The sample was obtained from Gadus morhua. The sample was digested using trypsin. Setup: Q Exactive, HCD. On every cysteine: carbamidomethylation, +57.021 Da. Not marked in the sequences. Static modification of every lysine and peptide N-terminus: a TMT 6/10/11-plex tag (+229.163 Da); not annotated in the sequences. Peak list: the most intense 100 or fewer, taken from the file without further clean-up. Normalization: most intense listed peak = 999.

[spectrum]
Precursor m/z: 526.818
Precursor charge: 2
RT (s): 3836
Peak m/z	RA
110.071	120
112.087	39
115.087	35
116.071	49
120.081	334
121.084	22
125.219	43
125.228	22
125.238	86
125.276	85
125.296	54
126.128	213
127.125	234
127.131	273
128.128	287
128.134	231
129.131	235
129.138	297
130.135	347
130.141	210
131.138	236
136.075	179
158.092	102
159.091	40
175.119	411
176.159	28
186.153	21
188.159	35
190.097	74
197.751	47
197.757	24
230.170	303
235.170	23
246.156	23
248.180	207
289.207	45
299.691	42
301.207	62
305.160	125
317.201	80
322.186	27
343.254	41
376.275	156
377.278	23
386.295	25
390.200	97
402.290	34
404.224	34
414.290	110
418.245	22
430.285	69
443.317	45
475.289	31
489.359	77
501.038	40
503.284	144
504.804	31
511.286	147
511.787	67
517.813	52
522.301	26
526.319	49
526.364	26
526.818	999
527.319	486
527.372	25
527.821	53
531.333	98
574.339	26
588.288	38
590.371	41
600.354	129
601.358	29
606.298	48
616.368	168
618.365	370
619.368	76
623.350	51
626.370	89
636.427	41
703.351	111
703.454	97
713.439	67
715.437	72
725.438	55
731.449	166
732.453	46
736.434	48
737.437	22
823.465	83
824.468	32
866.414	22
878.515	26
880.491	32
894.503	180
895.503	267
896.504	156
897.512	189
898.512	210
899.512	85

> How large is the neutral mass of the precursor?
1051.621 Da, calculated as (m/z − 1.00728) × 2.

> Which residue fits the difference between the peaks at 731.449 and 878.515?
Measured gap 147.066 versus residue mass 147.068: a match to phenylalanine (F).

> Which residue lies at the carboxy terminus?
The residue is arginine (R).

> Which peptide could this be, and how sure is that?
1. SLTSLFR (confidence 99%)

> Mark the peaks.
immonium R-17 = 112.087; immonium F = 120.081; immonium F isotope = 121.084; reporter = 126.128; reporter = 127.125; reporter = 127.131; reporter = 128.128; reporter = 128.134; reporter = 129.131; reporter = 129.138; reporter = 130.135; reporter = 130.141; reporter = 131.138; y1-17 = 158.092; y1 = 175.119; tag ion = 230.170; a1 = 289.207; y2-17 = 305.160; b1 = 317.201; y2 = 322.186; a2 = 402.290; y3-17 = 418.245; b2 = 430.285; prec-18^2 = 517.813; y4 = 522.301; prec^2 = 526.818; prec^2 isotope = 527.319; prec^2 2nd isotope = 527.821; b3 = 531.333; a4 = 590.371; b4-18 = 600.354; b4-18 isotope = 601.358; b4 = 618.365; b4 isotope = 619.368; y5 = 623.350; a5 = 703.454; b5-18 = 713.439; b5 = 731.449; b5 isotope = 732.453; y6 = 736.434; y6 isotope = 737.437; b6 = 878.515

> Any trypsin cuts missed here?
Zero.

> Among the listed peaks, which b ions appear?
b1, b2, b3, b4, b5 and b6.